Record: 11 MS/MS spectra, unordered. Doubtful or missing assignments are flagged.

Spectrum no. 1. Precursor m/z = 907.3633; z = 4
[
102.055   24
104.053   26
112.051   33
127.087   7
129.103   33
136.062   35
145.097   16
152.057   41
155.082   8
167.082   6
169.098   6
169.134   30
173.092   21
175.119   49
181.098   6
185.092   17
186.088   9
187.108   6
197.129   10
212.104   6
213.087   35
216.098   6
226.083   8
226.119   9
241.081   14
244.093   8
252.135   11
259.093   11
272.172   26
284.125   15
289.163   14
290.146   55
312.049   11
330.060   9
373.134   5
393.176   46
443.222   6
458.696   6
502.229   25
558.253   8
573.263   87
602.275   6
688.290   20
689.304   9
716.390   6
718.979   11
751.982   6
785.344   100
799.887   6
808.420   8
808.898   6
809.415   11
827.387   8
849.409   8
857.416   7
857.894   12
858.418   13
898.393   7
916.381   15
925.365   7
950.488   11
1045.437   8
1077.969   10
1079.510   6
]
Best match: GQKEDS(ph)TATGSKETT(ph)PDVGSANEEEMPDAPDDR isolated at M+2
Confidence: 0.15
Next best: GQKEDST(ph)ATGSKETT(ph)PDVGSANEEEMPDAPDDR isolated at M+2 - 0.10; GQKEDSTAT(ph)GSKETT(ph)PDVGSANEEEMPDAPDDR isolated at M+2 - 0.05; GQKEDS(ph)TATGSKET(ph)TPDVGSANEEEMPDAPDDR isolated at M+2 - 0.05
Peak annotations, assuming the first: 102.055 is immonium E, 104.053 is immonium M, 145.097 is internal-TA-CO, 155.082 is internal-TA-H2O, 169.098 is internal-AP, 173.092 is internal-TA, 175.119 is y1, 185.092 is internal-PD-CO, 186.088 is b2, 213.087 is internal-PD, 216.098 is internal-GSA, 226.083 is internal-NE-H2O, 241.081 is internal-EE-H2O, 244.093 is internal-NE, 259.093 is internal-EE, 284.125 is internal-PDA, 290.146 is y2, 373.134 is internal-NEE, 393.176 is y7^2, 443.222 is b4, 458.696 is y8^2, 502.229 is y4, 558.253 is b5, 573.263 is y5, 688.290 is y6, 785.344 is y7, 916.381 is y8, 1045.437 is y9

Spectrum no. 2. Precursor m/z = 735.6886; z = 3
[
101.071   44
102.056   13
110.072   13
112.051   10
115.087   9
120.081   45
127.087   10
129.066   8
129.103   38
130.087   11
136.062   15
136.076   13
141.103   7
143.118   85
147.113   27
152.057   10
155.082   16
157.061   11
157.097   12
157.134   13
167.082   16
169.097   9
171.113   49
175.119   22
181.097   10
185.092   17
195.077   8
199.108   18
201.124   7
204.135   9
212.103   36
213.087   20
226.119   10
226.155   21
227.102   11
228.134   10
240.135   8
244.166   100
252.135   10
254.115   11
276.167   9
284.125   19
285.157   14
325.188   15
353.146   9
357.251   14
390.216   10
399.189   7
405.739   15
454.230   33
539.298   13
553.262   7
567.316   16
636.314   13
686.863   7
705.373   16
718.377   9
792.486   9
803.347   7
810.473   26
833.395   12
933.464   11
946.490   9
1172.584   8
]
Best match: GLNPDASLS(ph)PSSSTPNLEIPK isolated at M+1
Confidence: 0.30
Next best: GLNPDASLSPSSST(ph)PNLEIPK isolated at M+1 - 0.20; GLNPDASLSPSSS(ph)TPNLEIPK isolated at M+1 - 0.15; GLNPDASLSPSS(ph)STPNLEIPK isolated at M+1 - 0.10
Peak annotations, assuming the first: 102.056 is immonium E, 129.103 is y1-H2O, 130.087 is y1-NH3, 143.118 is a2, 147.113 is y1, 171.113 is b2, 226.155 is y2-H2O, 244.166 is y2, 284.125 is internal-PDA, 285.157 is b3, 325.188 is internal-LNP, 357.251 is y3, 405.739 is y7^2, 454.230 is internal-PNLE, 567.316 is internal-PNLEI, 810.473 is y7

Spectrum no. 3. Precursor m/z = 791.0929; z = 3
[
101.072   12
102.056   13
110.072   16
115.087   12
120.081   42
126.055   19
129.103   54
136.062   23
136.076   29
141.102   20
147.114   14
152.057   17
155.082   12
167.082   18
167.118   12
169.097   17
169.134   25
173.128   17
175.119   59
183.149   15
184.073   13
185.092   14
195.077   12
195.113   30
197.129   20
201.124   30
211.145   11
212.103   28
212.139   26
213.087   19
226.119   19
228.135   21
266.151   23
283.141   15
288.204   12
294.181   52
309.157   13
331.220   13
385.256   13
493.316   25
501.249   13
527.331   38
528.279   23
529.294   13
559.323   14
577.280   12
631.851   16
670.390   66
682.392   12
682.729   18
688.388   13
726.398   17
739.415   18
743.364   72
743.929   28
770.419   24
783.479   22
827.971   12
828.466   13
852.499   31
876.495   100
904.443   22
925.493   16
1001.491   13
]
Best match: GGLPPVPPAPGGPPTKS(ph)LPSTPLR isolated at M+1
Confidence: 0.85
Next best: -
Formula: C105H173N28O32P; Stretches of unproven order: G1-L3, P4-V6, P7-S17, P19-T21
Peak annotations: 175.119 is y1, 212.103 is internal-PGG, 226.119 is internal-APG, 228.135 is b3, 266.151 is internal-PPA, 283.141 is internal-APGG, 288.204 is y2, 294.181 is internal-PPV, 309.157 is internal-PGGP, 385.256 is y3, 559.323 is internal-PPVPPA, 670.390 is y6, 743.929 is y15-H3PO4^2, 783.479 is y7, 827.971 is y17-H3PO4^2, 828.466 is y17-H3PO4^2 iso1, 852.499 is y8-H3PO4, 876.495 is y18-H3PO4^2, 925.493 is y18^2

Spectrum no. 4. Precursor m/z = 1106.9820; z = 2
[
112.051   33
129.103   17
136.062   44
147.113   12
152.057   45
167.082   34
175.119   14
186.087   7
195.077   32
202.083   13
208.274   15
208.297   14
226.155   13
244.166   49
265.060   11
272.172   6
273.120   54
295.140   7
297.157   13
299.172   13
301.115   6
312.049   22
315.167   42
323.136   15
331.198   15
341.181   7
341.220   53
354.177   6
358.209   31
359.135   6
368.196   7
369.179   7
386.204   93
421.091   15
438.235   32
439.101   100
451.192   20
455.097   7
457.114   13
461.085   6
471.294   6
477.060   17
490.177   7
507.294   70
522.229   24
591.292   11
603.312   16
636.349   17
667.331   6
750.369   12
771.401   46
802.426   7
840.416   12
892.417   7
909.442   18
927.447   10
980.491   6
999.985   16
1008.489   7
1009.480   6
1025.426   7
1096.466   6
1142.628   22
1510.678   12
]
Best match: ISNAIPS(ph)PQQASS(ph)PAGSQSPK isolated at M+1
Confidence: 0.70
Next best: ISNAIPS(ph)PQQAS(ph)SPAGSQSPK isolated at M+1 - 0.10; ISNAIPS(ph)PQ(deam)QAS(ph)SPAGSQSPK - 0.10; ISNAIPS(ph)PQQ(deam)AS(ph)SPAGSQSPK - 0.05
Peak annotations, assuming the first: 129.103 is y1-H2O, 147.113 is y1, 226.155 is y2-H2O, 244.166 is y2, 273.120 is internal-SNA, 297.157 is b3-H2O, 299.172 is internal-NAI, 315.167 is b3, 331.198 is y3, 354.177 is internal-PQQ, 358.209 is a4, 368.196 is b4-H2O, 369.179 is b4-NH3, 386.204 is b4, 603.312 is y6, 771.401 is y8, 840.416 is y9-H3PO4, 927.447 is y10-H3PO4, 1025.426 is y10, 1096.466 is y11

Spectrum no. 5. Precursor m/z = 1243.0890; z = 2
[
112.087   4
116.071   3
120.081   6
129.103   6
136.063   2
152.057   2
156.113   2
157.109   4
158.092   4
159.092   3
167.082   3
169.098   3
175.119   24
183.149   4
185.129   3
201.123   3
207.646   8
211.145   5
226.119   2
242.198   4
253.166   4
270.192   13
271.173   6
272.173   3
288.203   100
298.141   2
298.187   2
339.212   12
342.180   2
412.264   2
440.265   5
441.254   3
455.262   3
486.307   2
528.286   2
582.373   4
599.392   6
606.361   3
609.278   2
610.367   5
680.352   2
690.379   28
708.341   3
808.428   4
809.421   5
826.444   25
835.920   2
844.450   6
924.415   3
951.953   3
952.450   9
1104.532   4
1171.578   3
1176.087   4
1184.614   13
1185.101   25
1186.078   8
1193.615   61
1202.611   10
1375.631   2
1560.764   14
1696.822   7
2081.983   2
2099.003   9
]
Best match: RLS(ph)TAVTDSGAAAVGNQDSLSDIR isolated at M+1
Confidence: 0.80
Next best: RLST(ph)AVTDSGAAAVGNQDSLSDIR isolated at M+1 - 0.05
Peak annotations, assuming the first: 112.087 is immonium R-NH3, 157.109 is y1-H2O, 158.092 is y1-NH3, 175.119 is y1, 201.123 is internal-VT, 242.198 is a2, 253.166 is b2-NH3, 270.192 is b2, 271.173 is y2-NH3, 288.203 is y2, 339.212 is b3-H3PO4, 342.180 is internal-AVGN, 440.265 is b4-H3PO4, 609.278 is b5, 610.367 is b6-H3PO4, 680.352 is a6, 690.379 is y6, 708.341 is b6, 826.444 is b8-H3PO4, 924.415 is b8, 1104.532 is y10, 1193.615 is precursor-H3PO4^2, 1560.764 is y16, 1696.822 is b18-H3PO4, 2081.983 is b21, 2099.003 is b22-H3PO4

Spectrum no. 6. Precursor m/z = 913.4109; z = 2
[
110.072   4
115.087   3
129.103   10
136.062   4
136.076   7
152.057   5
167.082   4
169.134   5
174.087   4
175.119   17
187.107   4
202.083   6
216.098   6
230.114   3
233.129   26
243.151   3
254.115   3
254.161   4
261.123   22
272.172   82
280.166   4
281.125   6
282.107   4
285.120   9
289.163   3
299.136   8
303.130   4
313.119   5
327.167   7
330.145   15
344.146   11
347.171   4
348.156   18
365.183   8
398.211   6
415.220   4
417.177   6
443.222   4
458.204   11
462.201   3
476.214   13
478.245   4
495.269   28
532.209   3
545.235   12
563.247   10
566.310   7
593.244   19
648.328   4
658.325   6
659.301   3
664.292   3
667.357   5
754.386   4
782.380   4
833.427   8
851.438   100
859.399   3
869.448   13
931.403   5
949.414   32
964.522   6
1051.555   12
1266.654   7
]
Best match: NSPYSQSIPSTAPGS(ph)PR
Confidence: 0.99
Next best: -
Formula: C74H117N22O30P; Precursor error: +1.6 ppm; Stretches of unproven order: N1-S2, S5-I8, P9-T11, P13-S15
Peak annotations: 136.076 is immonium Y, 174.087 is a2, 175.119 is y1, 202.083 is b2, 216.098 is internal-SQ, 233.129 is internal-PY-CO, 254.161 is y2-H2O, 261.123 is internal-PY, 272.172 is y2, 281.125 is b3-H2O, 282.107 is b3-NH3, 285.120 is internal-SQS-H2O, 299.136 is b3, 303.130 is internal-SQS, 327.167 is internal-TAPG, 330.145 is internal-SPY-H2O, 348.156 is internal-SPY, 398.211 is y4-H3PO4, 462.201 is b4, 476.214 is internal-PYSQ, 495.269 is y5-H3PO4, 532.209 is b5-NH3, 563.247 is internal-PYSQS, 566.310 is y6-H3PO4, 593.244 is y5, 664.292 is y6, 667.357 is y7-H3PO4, 754.386 is y8-H3PO4, 851.438 is y9-H3PO4, 859.399 is b8-H2O, 931.403 is y9-H2O, 949.414 is y9, 964.522 is y10-H3PO4, 1051.555 is y11-H3PO4, 1266.654 is y13-H3PO4

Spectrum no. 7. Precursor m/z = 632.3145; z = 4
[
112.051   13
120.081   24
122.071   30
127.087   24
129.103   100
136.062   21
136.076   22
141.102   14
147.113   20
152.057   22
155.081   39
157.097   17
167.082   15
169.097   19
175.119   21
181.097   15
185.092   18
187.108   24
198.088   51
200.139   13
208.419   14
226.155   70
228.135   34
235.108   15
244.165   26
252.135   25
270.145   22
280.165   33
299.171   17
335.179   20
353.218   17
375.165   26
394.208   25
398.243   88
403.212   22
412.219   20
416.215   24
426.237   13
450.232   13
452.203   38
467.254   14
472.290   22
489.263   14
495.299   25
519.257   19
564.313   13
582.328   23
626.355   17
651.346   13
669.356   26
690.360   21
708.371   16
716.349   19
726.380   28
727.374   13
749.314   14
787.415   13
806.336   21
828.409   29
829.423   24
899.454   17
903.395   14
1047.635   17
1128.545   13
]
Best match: KAESPLSDAAASPKPTAPGPSS(ph)PGPK isolated at M+1
Confidence: 0.90
Next best: KAESPLSDAAASPKPTAPGPS(ph)SPGPK isolated at M+1 - 0.05
Formula: C106H174N29O40P; Stretches of unproven order: K1-A2, E3-S4, P5-L6, S7-D8, A11-S12, P13-A17, P20-S22, P23-G24
Peak annotations, assuming the first: 129.103 is y1-H2O, 147.113 is y1, 200.139 is b2, 226.155 is y2-H2O, 244.165 is y2, 252.135 is internal-PGP, 270.145 is internal-PTA, 375.165 is y7^2, 398.243 is y4, 403.212 is y9-H3PO4^2, 416.215 is b4, 450.232 is b9^2, 452.203 is y9^2, 467.254 is y5-H3PO4, 489.263 is y11-H3PO4^2, 519.257 is y16^3, 626.355 is b6, 651.346 is y7-H3PO4, 708.371 is y8-H3PO4, 749.314 is y7, 806.336 is y8, 828.409 is b8, 899.454 is b9, 903.395 is y9, 1128.545 is b12

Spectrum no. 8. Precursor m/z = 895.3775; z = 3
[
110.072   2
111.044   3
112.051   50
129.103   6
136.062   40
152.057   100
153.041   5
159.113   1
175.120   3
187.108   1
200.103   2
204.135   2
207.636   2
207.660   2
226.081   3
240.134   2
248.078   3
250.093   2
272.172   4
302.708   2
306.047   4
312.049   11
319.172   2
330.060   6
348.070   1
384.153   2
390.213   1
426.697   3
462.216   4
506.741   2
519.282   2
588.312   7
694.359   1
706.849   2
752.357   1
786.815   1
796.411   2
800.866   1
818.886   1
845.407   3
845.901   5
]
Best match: HTSISEQSAAAAQDSGSDNGT(ph)PTAGSR isolated at M+1
Confidence: 0.25
Next best: HTSISEQSAAAAQDSGS(ph)DNGTPTAGSR isolated at M+1 - 0.05; HTSISEQSAAAAQDS(ph)GSDNGTPTAGSR isolated at M+1 - 0.05
Peak annotations, assuming the first: 110.072 is immonium H, 175.120 is y1, 319.172 is y3, 390.213 is y4, 426.697 is b8-H2O^2, 462.216 is b9-H2O^2, 506.741 is b10^2, 588.312 is y6

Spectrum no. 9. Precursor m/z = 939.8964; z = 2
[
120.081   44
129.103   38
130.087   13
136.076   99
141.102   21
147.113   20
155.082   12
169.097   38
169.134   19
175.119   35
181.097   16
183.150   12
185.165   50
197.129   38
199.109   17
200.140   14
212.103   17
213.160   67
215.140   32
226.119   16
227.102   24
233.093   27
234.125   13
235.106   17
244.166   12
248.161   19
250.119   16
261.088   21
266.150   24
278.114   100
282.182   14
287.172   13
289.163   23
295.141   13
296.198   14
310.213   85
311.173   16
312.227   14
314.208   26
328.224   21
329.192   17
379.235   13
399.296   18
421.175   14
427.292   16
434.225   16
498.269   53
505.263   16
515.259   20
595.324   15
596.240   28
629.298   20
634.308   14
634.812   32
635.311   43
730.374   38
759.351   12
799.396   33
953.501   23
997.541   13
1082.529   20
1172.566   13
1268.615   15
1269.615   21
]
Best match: YNFSADPWS(ph)PQAGETK isolated at M+1
Confidence: 0.80
Next best: -
Peak annotations: 120.081 is immonium F, 129.103 is y1-H2O, 130.087 is y1-NH3, 136.076 is immonium Y, 147.113 is y1, 248.161 is y2, 250.119 is a2, 261.088 is b2-NH3, 278.114 is b2, 421.175 is internal-FSAD, 434.225 is y4, 505.263 is y5, 730.374 is y7, 799.396 is y8-H3PO4, 1082.529 is y10-H3PO4

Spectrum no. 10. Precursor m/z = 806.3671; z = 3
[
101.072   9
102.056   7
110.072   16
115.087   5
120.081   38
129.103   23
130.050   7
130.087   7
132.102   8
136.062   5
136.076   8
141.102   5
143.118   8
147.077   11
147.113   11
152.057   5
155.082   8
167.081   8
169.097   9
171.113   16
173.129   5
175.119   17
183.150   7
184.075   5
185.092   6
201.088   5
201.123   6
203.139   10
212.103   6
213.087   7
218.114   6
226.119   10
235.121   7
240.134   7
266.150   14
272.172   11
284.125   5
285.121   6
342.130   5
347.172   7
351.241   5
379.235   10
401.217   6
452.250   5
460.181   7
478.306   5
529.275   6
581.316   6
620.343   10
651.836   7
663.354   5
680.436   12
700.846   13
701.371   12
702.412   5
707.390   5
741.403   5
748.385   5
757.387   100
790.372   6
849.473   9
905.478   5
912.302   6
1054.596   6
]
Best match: RKEDGTSPDELDS(ph)PTSPATGFK isolated at M+2
Confidence: 0.30
Next best: RKEDGTS(ph)PDELDSPTSPATGFK isolated at M+2 - 0.20; RKEDGT(ph)SPDELDSPTSPATGFK isolated at M+2 - 0.05
Peak annotations, assuming the first: 102.056 is immonium E, 120.081 is immonium F, 129.103 is y1-H2O, 130.087 is y1-NH3, 147.113 is y1, 218.114 is y4-NH3^2, 452.250 is y4, 529.275 is b4, 620.343 is y6, 905.478 is y9

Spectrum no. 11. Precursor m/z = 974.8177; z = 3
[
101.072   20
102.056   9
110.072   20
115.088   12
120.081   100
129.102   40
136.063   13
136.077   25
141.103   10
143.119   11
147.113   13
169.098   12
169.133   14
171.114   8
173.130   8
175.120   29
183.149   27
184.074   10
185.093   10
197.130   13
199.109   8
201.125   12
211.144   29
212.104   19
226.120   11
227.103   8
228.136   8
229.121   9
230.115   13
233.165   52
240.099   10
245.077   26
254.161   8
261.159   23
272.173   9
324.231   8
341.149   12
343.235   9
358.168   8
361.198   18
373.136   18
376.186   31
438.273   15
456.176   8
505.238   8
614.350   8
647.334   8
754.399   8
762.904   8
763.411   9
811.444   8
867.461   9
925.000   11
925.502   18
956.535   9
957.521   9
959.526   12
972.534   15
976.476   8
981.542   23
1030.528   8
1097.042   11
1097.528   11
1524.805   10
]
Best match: FLDEQTQPILNPETEKTS(ph)RPSSPVK isolated at M+1
Confidence: 0.35
Next best: FLDEQTQPILNPETEKT(ph)SRPSSPVK isolated at M+1 - 0.30; FLDEQTQPILNPET(ph)EKTSRPSSPVK isolated at M+1 - 0.15; FLDEQTQPILNPETEKTSRPSS(ph)PVK isolated at M+1 - 0.05
Peak annotations, assuming the first: 101.072 is immonium Q, 102.056 is immonium E, 120.081 is immonium F, 129.102 is y1-H2O, 147.113 is y1, 233.165 is a2, 261.159 is b2, 324.231 is internal-PIL, 341.149 is internal-NPE, 343.235 is y3, 373.136 is internal-DEQ, 376.186 is b3, 438.273 is internal-PILN, 505.238 is b4, 614.350 is y6, 762.904 is y14-H3PO4^2, 763.411 is y14-H3PO4^2 iso1, 981.542 is y18-H3PO4^2, 1030.528 is y18^2, 1524.805 is y14-H3PO4

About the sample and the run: The sample was prepared from Neurospora crassa. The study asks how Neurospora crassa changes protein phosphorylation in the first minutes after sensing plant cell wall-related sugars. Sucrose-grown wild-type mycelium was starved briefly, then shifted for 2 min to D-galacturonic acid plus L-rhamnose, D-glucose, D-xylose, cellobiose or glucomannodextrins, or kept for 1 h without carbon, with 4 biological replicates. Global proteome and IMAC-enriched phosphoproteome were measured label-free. Cleavage enzyme: trypsin. The experiment used Q Exactive as its mass spectrometer.